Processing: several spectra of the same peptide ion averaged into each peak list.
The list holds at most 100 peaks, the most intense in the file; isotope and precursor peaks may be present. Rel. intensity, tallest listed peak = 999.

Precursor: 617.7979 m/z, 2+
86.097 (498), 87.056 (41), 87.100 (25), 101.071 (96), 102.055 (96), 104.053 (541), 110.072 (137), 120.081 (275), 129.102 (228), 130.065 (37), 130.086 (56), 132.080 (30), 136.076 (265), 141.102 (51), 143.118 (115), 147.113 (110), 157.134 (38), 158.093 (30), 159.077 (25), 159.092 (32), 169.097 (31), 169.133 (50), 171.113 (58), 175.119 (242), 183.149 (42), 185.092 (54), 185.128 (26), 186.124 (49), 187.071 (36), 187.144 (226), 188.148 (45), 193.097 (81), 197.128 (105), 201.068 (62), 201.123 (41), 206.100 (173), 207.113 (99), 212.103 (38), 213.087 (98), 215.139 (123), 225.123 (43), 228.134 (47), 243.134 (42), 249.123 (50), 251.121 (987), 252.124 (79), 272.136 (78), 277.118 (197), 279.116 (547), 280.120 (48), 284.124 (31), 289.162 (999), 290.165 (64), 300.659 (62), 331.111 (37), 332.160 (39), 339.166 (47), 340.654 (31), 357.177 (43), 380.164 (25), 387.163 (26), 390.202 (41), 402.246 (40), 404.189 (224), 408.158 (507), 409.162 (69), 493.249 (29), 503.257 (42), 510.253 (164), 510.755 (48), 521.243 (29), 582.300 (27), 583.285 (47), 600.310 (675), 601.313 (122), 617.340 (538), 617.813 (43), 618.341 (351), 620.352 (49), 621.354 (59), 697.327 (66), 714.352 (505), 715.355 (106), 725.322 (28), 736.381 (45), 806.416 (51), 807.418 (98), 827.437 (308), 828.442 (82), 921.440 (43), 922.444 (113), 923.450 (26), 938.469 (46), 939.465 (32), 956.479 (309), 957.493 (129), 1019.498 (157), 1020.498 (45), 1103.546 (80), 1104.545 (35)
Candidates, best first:
- MFEINPVN[Deamidated]NR | 0.98
Formula: C53H83N15O17S | Theoretical neutral mass: 1233.5812 Da | Bonds covered: 9 of 9 | Protein: Peptide chain release factor RF2 (prfB, P07012) | Location: 1-10
Fragment assignments: Imm-L/I (86.097); Imm-N (87.056); Imm-L/I 13C (87.100); Imm-E (102.055); Imm-M (104.053); Imm-F (120.081); y1-NH3+ (158.093); internal-PV-CO (169.133); y1+ (175.119); internal-PV (197.128); internal-NP (212.103); internal-EI-CO (215.139); internal-EI-H2O (225.123); internal-IN (228.134); internal-EI (243.134); internal-FE-CO (249.123); a2+ (251.121); a2+ 13C (252.124); y2-NH3+ (272.136); internal-FE (277.118); b2+ (279.116); b2+ 13C (280.120); y2+ (289.162); y2+ 13C (290.165); y5++ (300.659); internal-EIN-H2O (339.166); internal-EIN (357.177); a3+ (380.164); y3-NH3+ (387.163); internal-FEI (390.202); y3+ (404.189); b3+ (408.158); b3+ 13C (409.162); a4+ (493.249); y4+ (503.257); b4+ (521.243); y5-NH3+ (583.285); y5+ (600.310); y5+ 13C (601.313); y6-NH3+ (697.327); y6+ (714.352); y6+ 13C (715.355); y7+ (827.437); y7+ 13C (828.442); y8-H2O+ (938.469); y8-H2O+ 13C (939.465); y8+ (956.479); y8+ 13C (957.493); y9+ (1103.546); y9+ 13C (1104.545)

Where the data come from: Source species: Escherichia coli. Dissociation method: HCD.